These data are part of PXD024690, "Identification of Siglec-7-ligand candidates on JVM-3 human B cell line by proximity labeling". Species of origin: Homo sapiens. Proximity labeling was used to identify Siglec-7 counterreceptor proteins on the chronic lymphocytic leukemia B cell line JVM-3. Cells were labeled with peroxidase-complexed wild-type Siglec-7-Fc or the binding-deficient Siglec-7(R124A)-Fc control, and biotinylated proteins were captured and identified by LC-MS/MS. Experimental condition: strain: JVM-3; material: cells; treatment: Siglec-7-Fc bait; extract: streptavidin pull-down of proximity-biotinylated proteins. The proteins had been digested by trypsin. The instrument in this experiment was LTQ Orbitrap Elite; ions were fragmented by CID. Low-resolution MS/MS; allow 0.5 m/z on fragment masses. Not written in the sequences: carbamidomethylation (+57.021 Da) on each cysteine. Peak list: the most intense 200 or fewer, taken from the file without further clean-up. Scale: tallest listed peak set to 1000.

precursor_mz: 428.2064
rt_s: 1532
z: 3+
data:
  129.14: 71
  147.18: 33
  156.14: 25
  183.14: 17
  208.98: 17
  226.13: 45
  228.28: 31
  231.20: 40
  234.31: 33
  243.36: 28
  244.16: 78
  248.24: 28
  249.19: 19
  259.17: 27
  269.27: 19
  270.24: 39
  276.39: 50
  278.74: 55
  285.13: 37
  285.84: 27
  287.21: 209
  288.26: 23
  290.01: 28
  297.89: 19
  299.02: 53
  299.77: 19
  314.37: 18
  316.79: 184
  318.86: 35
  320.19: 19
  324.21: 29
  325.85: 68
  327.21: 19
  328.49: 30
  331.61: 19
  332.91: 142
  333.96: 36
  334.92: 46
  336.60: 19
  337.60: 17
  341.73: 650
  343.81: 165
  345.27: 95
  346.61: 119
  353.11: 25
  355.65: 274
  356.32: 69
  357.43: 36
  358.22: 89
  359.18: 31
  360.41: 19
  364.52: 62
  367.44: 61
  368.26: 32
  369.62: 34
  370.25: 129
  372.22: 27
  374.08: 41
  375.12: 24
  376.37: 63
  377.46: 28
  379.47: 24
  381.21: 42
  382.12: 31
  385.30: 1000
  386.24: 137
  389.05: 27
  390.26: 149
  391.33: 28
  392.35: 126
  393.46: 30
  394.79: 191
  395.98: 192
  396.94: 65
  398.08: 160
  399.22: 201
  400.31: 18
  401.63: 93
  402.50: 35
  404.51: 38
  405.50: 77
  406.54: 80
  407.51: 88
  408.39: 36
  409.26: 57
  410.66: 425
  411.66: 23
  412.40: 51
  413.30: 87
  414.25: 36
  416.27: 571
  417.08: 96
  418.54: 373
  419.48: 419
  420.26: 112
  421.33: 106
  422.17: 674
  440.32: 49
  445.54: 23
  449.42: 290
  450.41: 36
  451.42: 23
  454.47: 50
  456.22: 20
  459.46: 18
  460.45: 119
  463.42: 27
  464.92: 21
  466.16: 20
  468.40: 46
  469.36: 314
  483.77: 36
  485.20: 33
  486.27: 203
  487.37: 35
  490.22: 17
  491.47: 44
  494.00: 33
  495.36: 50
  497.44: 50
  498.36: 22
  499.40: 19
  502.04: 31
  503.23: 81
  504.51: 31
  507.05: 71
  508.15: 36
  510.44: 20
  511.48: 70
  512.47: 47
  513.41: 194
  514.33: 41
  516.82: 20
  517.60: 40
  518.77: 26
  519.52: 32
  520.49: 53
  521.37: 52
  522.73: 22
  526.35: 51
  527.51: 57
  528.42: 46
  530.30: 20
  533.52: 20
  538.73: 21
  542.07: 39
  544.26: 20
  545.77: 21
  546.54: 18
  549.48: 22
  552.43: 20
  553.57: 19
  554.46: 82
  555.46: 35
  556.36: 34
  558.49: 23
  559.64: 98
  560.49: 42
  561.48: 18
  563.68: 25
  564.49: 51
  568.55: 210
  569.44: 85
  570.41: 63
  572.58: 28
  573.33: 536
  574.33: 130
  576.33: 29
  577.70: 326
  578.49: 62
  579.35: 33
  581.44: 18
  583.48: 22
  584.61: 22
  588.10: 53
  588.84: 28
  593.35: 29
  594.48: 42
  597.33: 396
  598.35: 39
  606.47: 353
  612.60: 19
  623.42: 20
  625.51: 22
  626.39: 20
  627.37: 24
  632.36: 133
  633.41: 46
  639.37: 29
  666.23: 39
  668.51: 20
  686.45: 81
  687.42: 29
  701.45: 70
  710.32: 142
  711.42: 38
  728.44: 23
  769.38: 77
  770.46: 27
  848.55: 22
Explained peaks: 147.18: y1, 287.21: y5^2, 343.81: y6^2, 355.65: b7^2, 358.22: y3, 359.18: y3 iso1, 381.21: b4, 390.26: b8-H2O^2, 399.22: b8^2 or y7-H2O^2, 422.17: prec-H2O^3, 486.27: y4, 487.37: y4 iso1, 573.33: y5, 574.33: y5 iso1, 577.70: y10^2, 597.33: b6, 598.35: b6 iso1, 606.47: y11^2, 686.45: y6, 687.42: y6 iso1, 710.32: b7, 711.42: b7 iso1
Assignment: AGDHSELSQNPK
Probability correct: 99%
Formula: C52H83N17O21
Mass error: +1.9 ppm
Bond coverage: 8 of 11
Protein match: CMRF35-like molecule 8 (CD300A, Q9UGN4)
Position in protein: 210-221
Organism: Homo sapiens
Measured neutral mass: 1281.597 Da